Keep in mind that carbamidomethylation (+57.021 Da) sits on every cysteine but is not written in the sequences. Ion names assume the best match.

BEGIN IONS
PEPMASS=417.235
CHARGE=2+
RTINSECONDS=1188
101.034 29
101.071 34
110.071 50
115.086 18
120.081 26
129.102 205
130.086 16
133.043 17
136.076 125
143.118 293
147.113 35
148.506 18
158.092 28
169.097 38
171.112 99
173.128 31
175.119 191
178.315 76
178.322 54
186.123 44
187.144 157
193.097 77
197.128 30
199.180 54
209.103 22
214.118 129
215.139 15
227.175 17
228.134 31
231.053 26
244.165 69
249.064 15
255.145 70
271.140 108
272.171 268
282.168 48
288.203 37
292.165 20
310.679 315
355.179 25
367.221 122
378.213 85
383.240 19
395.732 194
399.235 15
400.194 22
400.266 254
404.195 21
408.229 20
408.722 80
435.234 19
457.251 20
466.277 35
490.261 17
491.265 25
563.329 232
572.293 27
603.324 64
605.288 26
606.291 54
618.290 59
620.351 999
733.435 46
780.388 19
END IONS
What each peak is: 175.119 [y1 +R], 272.171 [y2 +P], 400.266 [y3 +K], 563.329 [y4 +Y], 282.168 [y4++], 620.351 [y5 +G], 310.679 [y5++], 733.435 [y6 +L], 367.221 [y6++], 101.034 [b1 +[+43.0058]-G], 214.118 [b2 +L], 271.140 [b3 +G], 158.092 [y1-NH3], 255.145 [y2-NH3], 383.240 [y3-NH3], 603.324 [y5-NH3], 186.123 [a2], 408.229 [p-H2O++], 408.722 [p-NH3++], 143.118 [int. LG-CO], 171.112 [int. LG], 292.165 [int. YK], 136.076 [imm(Y)]
Potential peptides:
* [+43.0058]-GLGYKPR	highly likely
Mods: carbamylation on the N-terminus
Elemental formula: C37H60N12O10
Share of listed intensity explained: 66%
Precursor neutral mass: 832.455 Da
Residues whose order the peaks leave open: none

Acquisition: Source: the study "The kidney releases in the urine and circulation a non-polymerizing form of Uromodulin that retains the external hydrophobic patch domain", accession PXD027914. Experimental condition: organism: Homo sapiens; method: Orbitrap Fusion Lumos, trypsin digest, EThcD. Digestion enzyme: trypsin. Precursors were fragmented using HCD.